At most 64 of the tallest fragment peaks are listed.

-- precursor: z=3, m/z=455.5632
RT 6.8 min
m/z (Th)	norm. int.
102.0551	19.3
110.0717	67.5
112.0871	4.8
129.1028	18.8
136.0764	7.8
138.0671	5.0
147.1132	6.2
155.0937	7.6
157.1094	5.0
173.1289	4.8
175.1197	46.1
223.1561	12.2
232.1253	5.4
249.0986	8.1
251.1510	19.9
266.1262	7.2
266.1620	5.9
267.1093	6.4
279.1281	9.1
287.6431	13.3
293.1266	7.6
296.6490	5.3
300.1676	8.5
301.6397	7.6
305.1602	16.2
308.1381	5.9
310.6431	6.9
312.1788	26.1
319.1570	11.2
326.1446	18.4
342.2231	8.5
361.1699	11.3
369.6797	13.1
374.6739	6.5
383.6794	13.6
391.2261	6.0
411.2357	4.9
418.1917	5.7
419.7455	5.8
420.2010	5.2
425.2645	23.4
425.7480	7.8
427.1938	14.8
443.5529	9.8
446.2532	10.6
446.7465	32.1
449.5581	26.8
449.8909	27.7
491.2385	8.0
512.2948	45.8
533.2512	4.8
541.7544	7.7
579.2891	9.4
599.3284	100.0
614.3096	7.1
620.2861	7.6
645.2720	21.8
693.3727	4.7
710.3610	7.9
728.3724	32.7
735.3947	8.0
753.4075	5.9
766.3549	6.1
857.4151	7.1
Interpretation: HKQNEESSLHR
Assignment confidence: 0.99
Alternatives: none found
Calculated monoisotopic mass: 1363.6593 Da; Protein: Putative anti-sigma regulatory factor, serine/threonine protein kinase (Dvul_1176, A0A0H3A6U8); Residues: 339-349; Order not shown by the fragments: Q3-N4
Assignments:
y(1) +R: 175.12
y(2) +H: 312.18
y(3) +L: 425.26
y(4) +S: 512.29
y(5) +S: 599.33
y(5)^2: 300.17
y(6) +E: 728.37
y(7) +E: 857.42
y(10)^2 +KQN: 614.31
b(2) +HK: 266.16
b(5)^2 +QNE: 319.16
b(6) +E: 766.35
b(6)^2: 383.68
b(7)^2 +S: 427.19
y(1)-H2O: 157.11
y(6)-H2O: 710.36
y(7)-H2O^2: 420.20
y(9)-NH3^2: 541.75
b(4)-NH3: 491.24
b(5)-NH3: 620.29
b(5)-NH3^2: 310.64
b(6)-H2O^2: 374.67
b(7)-H2O^2: 418.19
precursor-H2O^3: 449.56
precursor-NH3^3: 449.89
internal LH-CO: 223.16
internal LH: 251.15
imm E: 102.06
imm H: 110.07
imm R-NH3: 112.09

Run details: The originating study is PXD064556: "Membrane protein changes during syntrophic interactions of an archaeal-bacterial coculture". Organisms in this study: Nitratidesulfovibrio vulgaris str. Hildenborough and Methanococcus maripaludis S2. Sample conditions: material: whole cells; medium: CCMA medium, anaerobic, 37 °C; time: stationary phase. Protease for the digest: trypsin. The spectra come from Orbitrap Exploris 480, and fragmentation was by HCD.